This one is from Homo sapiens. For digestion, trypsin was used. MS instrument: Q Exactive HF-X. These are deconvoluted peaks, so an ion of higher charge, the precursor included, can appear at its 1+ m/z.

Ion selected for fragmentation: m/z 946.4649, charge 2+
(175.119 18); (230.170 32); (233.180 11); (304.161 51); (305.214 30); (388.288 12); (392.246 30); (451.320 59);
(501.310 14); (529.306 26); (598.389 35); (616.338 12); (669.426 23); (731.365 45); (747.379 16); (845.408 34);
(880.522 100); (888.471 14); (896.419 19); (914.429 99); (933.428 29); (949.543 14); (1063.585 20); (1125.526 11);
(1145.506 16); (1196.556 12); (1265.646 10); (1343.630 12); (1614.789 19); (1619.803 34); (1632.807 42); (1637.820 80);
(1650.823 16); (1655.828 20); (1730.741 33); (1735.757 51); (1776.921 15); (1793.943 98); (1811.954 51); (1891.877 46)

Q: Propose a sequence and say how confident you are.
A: (tmtpro)-SHSDNS(ph)PNAFK(tmtpro)
Confidence: 0.99

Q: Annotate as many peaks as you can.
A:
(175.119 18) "unassigned"; (230.170 32) "unassigned"; (233.180 11) "unassigned"; (304.161 51) "unassigned"; (305.214 30) "tag ion"; (388.288 12) "unassigned"; (392.246 30) "b1+"; (451.320 59) "y1+";
(501.310 14) "a2+"; (529.306 26) "b2+"; (598.389 35) "y2+"; (616.338 12) "b3+"; (669.426 23) "y3+"; (731.365 45) "b4+"; (747.379 16) "unassigned"; (845.408 34) "b5+";
(880.522 100) "y5+"; (888.471 14) "unassigned"; (896.419 19) "unassigned"; (914.429 99) "b6-H3PO4+"; (933.428 29) "unassigned"; (949.543 14) "y6-H3PO4+"; (1063.585 20) "y7-H3PO4+"; (1125.526 11) "b8-H3PO4+";
(1145.506 16) "unassigned"; (1196.556 12) "b9-H3PO4+"; (1265.646 10) "y9-H3PO4+"; (1343.630 12) "b10-H3PO4+"; (1614.789 19) "unassigned"; (1619.803 34) "unassigned"; (1632.807 42) "unassigned"; (1637.820 80) "unassigned";
(1650.823 16) "unassigned"; (1655.828 20) "unassigned"; (1730.741 33) "unassigned"; (1735.757 51) "unassigned"; (1776.921 15) "unassigned"; (1793.943 98) "unassigned"; (1811.954 51) "unassigned"; (1891.877 46) "unassigned"